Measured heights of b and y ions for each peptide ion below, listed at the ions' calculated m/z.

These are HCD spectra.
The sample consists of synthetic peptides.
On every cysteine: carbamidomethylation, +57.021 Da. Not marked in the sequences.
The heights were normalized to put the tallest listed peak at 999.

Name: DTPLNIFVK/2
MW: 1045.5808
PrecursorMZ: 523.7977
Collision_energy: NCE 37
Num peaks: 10
147.1128 572 y1
217.0819 361 b2
246.1812 371 y2
314.1347 9 b3
393.2496 606 y3
415.7604 835 y7(2+)
506.3337 236 y4
620.3766 999 y5
733.4607 980 y6
830.5134 701 y7

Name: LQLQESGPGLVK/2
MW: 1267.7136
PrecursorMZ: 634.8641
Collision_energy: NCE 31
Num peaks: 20
147.1128 65 y1
242.1499 999 b2
246.1812 73 y2
355.2340 134 b3
359.2653 10 y3
416.2867 9 y4
457.7507 12 y9(2+)
483.2926 30 b4
513.3395 106 y5
514.2928 28 y10(2+)
570.3610 166 y6
578.3220 21 y11(2+)
612.3351 11 b5
657.3930 329 y7
786.4356 414 y8
910.4629 8 b9
914.4942 389 y9
1023.5469 12 b10
1027.5782 982 y10
1155.6368 22 y11

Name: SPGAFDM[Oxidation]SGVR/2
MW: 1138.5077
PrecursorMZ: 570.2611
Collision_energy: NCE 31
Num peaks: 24
175.1190 74 y1
185.0921 265 b2
242.1135 374 b3
274.1874 10 y2
283.1418 6 y5(2+)
313.1506 224 b4
331.2088 44 y3
340.6552 4 y6(2+)
414.1895 88 y7(2+)
418.2408 82 y4
449.7080 15 y8(2+)
460.2191 51 b5
478.2187 15 y9(2+)
526.7451 999 y10(2+)
565.2762 177 y5
575.2460 30 b6
680.3032 321 y6
722.2814 4 b7
827.3716 503 y7
866.3349 4 b9
898.4088 195 y8
955.4302 589 y9
965.4033 12 b10
1052.4829 19 y10

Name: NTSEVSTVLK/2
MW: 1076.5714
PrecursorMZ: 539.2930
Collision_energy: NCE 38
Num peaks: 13
147.1128 761 y1
216.0979 824 b2
260.1969 921 y2
303.1299 32 b3
359.2653 322 y3
388.2316 19 y7(2+)
432.1725 28 b4
460.3130 309 y4
547.3450 999 y5
646.4134 708 y6
775.4560 392 y7
862.4880 536 y8
963.5357 36 y9

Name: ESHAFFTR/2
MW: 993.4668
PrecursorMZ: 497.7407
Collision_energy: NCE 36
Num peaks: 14
175.1190 189 y1
217.0819 3 b2
276.1666 65 y2
354.1408 121 b3
389.7034 264 y6(2+)
423.2350 165 y3
425.1779 39 b4
433.2194 45 y7(2+)
570.3035 621 y4
572.2463 13 b5
641.3406 999 y5
719.3148 3 b6
778.3995 91 y6
865.4315 17 y7

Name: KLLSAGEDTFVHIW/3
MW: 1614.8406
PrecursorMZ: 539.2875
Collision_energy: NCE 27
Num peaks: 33
205.0972 314 y1
242.1863 100 b2
257.1734 5 b5(2+)
277.6579 8 y4(2+)
285.6841 32 b6(2+)
318.1812 200 y2
351.1921 278 y5(2+)
355.2704 364 b3
401.7159 185 y6(2+)
407.7189 59 b8(2+)
442.3024 117 b4
455.2401 479 y3
458.2427 337 b9(2+)
459.2294 59 y7(2+)
513.3395 328 b5
523.7507 6 y8(2+)
531.7769 15 b10(2+)
552.2615 13 y9(2+)
554.3085 999 y4
570.3610 431 b6
631.2960 16 y11(2+)
649.8406 156 b12(2+)
699.4036 370 b7
701.3770 729 y5
706.3826 76 b13(2+)
802.4246 274 y6
814.4305 426 b8
915.4782 263 b9
917.4516 242 y7
1046.4941 13 y8
1062.5466 42 b10
1103.5156 15 y9
1161.6150 26 b11

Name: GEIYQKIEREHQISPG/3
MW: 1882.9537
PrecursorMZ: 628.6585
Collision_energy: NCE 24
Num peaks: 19
173.0921 831 y2
187.0713 48 b2
260.1241 230 y3
300.1554 36 b3
463.2187 10 b4
501.2667 7 y5
559.3036 7 b9(2+)
591.2773 17 b5
647.3491 21 y11(2+)
692.3544 78 b11(2+)
711.3784 27 y12(2+)
756.3837 215 b12(2+)
792.9101 110 y13(2+)
812.9257 366 b13(2+)
832.4564 7 b7
849.4521 72 y14(2+)
856.4418 999 b14(2+)
961.4989 6 b8
1383.7015 5 b11

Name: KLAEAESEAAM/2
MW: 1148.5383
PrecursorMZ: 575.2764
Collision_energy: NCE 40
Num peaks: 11
150.0583 999 y1
221.0954 286 y2
242.1863 24 b2
313.2234 62 b3
442.2660 64 b4
513.3031 100 b5
642.3457 130 b6
729.3777 121 b7
858.4203 239 b8
929.4575 133 b9
1000.4946 22 b10

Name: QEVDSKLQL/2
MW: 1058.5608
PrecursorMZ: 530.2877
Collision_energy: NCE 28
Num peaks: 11
132.1019 780 y1
258.1085 384 b2
260.1605 191 y2
357.1768 151 b3
401.7371 143 y7(2+)
464.7404 439 b8(2+)
501.3395 211 y4
588.3715 441 y5
703.3985 999 y6
802.4669 626 y7
928.4734 266 b8

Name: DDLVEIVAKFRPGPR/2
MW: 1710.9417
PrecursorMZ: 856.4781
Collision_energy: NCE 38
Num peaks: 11
175.1190 915 y1
231.0612 198 b2
344.1452 999 b3
426.2459 436 y4
443.2137 476 b4
570.8536 212 y10(2+)
572.2562 368 b5
741.4512 452 y13(2+)
798.9647 220 y14(2+)
857.5104 873 y7
928.5475 163 y8

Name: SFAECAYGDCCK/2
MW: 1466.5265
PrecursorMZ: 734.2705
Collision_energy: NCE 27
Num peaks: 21
147.1128 60 y1
235.1077 908 b2
306.1448 558 b3
307.1435 180 y2
435.1874 215 b4
467.1741 291 y3
517.1804 216 y8(2+)
581.7017 42 y9(2+)
582.2010 180 y4
595.2181 94 b5
617.2203 130 y10(2+)
639.2225 984 y5
666.2552 86 b6
690.7545 30 y11(2+)
802.2858 938 y6
829.3185 35 b7
873.3229 756 y7
1001.3669 11 b9
1033.3536 999 y8
1162.3962 521 y9
1233.4333 672 y10

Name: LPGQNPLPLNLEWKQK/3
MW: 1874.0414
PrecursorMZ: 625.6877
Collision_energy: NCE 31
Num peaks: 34
147.1128 68 y1
211.1441 118 b2
268.1656 8 b3
275.1714 87 y2
295.1765 24 y4(2+)
359.6978 6 y5(2+)
396.2242 47 b4
403.2664 105 y3
416.2398 56 y6(2+)
473.2613 72 y7(2+)
510.2671 999 b5
529.8033 19 y8(2+)
578.3297 436 y9(2+)
589.3456 276 y4
607.3198 317 b6
634.8717 30 y10(2+)
683.3981 136 y11(2+)
718.3882 242 y5
720.4039 491 b7
740.4196 72 y12(2+)
804.4489 7 y13(2+)
817.4567 37 b8
831.4723 185 y6
832.9596 107 y14(2+)
881.4860 172 y15(2+)
930.5407 95 b9
945.5153 351 y7
1044.5836 96 b10
1058.5994 98 y8
1155.6521 665 y9
1157.6677 74 b11
1268.7361 7 y10
1286.7103 11 b12
1365.7889 45 y11

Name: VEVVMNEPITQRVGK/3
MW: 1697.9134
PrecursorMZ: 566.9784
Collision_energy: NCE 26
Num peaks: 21
147.1128 10 y1
204.1343 22 y2
229.1183 546 b2
303.2027 7 y3
328.1867 142 b3
344.7086 10 y6(2+)
427.2551 26 b4
449.7771 84 y8(2+)
459.3038 19 y4
514.2984 11 y9(2+)
558.2956 8 b5
571.3198 125 y10(2+)
587.3624 20 y5
636.8401 411 y11(2+)
686.3743 480 y12(2+)
688.4100 70 y6
735.9085 999 y13(2+)
800.4298 258 y14(2+)
898.5469 211 y8
1027.5895 21 y9
1141.6324 40 y10